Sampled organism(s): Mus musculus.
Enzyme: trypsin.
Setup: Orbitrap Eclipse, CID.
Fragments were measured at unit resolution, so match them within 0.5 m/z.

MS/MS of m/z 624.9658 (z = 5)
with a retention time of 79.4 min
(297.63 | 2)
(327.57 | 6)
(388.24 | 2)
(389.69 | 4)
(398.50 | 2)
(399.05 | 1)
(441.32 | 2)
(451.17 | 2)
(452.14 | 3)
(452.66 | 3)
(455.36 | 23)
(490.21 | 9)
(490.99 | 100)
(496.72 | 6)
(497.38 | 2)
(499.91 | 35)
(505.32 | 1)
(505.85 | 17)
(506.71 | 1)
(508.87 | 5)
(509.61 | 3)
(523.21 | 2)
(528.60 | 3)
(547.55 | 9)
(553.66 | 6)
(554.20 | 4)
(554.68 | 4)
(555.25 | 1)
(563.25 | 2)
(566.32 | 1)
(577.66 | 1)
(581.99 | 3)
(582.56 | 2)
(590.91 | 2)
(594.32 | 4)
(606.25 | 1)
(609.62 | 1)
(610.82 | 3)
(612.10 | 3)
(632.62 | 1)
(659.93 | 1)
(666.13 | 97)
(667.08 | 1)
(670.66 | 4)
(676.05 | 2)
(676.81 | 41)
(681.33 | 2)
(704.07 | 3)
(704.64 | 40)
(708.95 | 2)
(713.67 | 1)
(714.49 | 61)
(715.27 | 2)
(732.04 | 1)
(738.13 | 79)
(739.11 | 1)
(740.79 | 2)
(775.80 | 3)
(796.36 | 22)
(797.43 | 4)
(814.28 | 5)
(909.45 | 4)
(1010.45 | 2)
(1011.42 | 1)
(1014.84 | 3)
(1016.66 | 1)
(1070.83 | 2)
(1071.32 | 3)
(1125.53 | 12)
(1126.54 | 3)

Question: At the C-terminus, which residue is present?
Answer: The residue is lysine (K).

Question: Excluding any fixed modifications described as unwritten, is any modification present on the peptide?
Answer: Yes - a TMTpro tag on the N-terminus, a TMTpro tag on K13, a TMTpro tag on K16 and a TMTpro tag on K17.

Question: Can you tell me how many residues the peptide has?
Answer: Its length is 17 residues.

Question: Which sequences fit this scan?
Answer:
1) [+304.2071]-AFASDITDPEEDK[+304.2071]IPK[+304.2071]K[+304.2071] | almost certain

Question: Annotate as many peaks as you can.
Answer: 455.36 [b6^2]; 490.99 [y3^2]; 505.85 [b7^2]; 523.21 [b2]; 547.55 [y4^2]; 563.25 [b8^2]; 594.32 [b3]; 666.13 [y9^3]; 676.81 [b10^2]; 681.33 [b4]; 704.64 [y10^3]; 738.13 [y11^3]; 740.79 [b11^2]; 796.36 [b5]; 797.43 [b5 13C]; 909.45 [b6]; 1010.45 [b7]; 1011.42 [b7 13C]; 1071.32 [b14^2]; 1125.53 [b8]; 1126.54 [b8 13C]

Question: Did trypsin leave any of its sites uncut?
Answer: The peptide has 2, after K13 and K16.

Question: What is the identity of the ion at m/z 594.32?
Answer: You are looking at b3 at m/z 594.32, which corresponds to the first 3 residues (AFA), charge 1+.

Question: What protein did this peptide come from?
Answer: S-arrestin (Sag, P20443), residues 152 to 168.